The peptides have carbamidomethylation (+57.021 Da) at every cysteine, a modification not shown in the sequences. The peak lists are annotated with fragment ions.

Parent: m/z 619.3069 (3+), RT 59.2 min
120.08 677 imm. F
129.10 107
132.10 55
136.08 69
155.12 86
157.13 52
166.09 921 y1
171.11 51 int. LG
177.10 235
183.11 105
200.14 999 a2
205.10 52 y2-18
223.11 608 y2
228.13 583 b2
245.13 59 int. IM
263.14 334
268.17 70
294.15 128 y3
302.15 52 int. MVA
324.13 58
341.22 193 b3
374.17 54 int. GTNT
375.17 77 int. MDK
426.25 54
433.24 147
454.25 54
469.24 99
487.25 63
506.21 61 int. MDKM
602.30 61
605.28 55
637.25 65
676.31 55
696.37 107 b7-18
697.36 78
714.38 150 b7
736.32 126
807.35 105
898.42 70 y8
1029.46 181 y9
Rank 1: NILGTNTIMDKMMVAGF
Posterior probability: 99%
Calculated monoisotopic mass: 1854.9042 Da; Source protein: Heterogeneous nuclear ribonucleoprotein U (HNRNPU, Q00839); Protein positions: 526-542; Observed mass: 1854.899 Da; Order taken from the database: N1-I2, G4-T7, D10-V14

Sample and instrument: In terms of species, the sample is from Homo sapiens. Conditions of this sample: strain: HEK 293T; extract: chymotrypsin digest. The digest was prepared with chymotrypsin. Recorded with HCD fragmentation (instrument: Q Exactive).